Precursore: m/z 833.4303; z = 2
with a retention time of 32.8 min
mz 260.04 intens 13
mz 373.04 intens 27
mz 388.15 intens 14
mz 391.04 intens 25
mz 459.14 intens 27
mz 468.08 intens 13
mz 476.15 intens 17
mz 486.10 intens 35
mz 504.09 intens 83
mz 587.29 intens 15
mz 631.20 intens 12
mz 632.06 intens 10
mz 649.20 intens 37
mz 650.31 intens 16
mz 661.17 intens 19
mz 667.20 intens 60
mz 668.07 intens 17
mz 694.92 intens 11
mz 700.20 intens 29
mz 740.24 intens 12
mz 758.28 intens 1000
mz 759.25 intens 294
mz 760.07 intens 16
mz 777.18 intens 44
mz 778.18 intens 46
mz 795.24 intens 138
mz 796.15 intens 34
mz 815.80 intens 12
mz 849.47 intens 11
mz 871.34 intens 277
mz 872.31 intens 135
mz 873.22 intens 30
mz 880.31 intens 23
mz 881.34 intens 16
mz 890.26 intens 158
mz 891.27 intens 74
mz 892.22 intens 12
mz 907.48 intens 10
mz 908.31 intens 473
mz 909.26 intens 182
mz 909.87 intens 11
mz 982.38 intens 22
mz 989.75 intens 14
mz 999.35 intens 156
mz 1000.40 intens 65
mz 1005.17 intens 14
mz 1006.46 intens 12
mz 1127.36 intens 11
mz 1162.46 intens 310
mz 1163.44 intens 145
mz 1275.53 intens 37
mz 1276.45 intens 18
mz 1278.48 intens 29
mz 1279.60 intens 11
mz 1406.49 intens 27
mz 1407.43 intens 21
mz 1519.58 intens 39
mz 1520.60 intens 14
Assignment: ELSEPDVHGQWKLK
P(correct): 0.25
Competing matches: none close
Marked peaks: 459.14 = b4, 890.26 = b8-NH3, 891.27 = b8-NH3+i, 1278.48 = b11, 1279.60 = b11+i

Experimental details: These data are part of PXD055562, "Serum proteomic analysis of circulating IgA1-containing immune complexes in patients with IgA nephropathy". The sample derives from Homo sapiens. Sample conditions: material: blood serum; extract: monomeric IgA1 fraction. Cleaved with trypsin. Instrument for these spectra: LTQ Orbitrap Velos. Expect fragment mass errors of up to 0.5 m/z.